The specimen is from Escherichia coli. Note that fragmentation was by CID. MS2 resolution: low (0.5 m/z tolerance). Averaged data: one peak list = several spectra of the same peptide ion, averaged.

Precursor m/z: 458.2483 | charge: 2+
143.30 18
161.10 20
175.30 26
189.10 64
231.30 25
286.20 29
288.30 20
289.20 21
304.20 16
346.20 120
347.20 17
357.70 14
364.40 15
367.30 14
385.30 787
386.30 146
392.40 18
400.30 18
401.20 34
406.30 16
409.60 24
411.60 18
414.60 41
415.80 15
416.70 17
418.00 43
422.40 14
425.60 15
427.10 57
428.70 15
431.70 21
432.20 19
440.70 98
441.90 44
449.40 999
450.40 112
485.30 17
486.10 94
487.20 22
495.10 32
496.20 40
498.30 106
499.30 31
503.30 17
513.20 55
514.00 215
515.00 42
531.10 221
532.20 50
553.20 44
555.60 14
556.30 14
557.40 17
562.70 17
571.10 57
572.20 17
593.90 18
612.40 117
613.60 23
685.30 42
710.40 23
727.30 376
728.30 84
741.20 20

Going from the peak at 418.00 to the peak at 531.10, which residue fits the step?
The residue matching the gap of 113.10 is leucine or isoleucine (L/I), residue mass 113.08.

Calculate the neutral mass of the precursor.
Neutral mass: 914.482 Da; formula: (m/z − 1.00728) × 2.

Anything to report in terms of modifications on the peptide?
None.

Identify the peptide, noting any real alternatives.
STDNLPLR (0.99)

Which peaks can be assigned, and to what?
parent-H2O^2 449.40, y3 385.30, y6 727.30, b5 531.10, b5-NH3 514.00, y3 isotope 386.30, y5 612.40, y4 498.30, y6 isotope 728.30, b2 189.10, b5-H2O 513.20, b5 isotope 532.20, b4 418.00, b5-NH3 isotope 515.00, b4-NH3 401.20, y4 isotope 499.30, b3-H2O 286.20, y5 isotope 613.60, y6-NH3 710.40, y2 288.30, b7 741.20, a2 161.10

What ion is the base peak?
The peak at m/z 449.40 is the ion parent-H2O^2, which here means the whole peptide after loss of water.

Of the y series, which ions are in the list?
y2, y3, y4, y5 and y6.

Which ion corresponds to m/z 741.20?
The ion at m/z 741.20 is b7, corresponding to the first 7 residues (STDNLPL), charge 1+.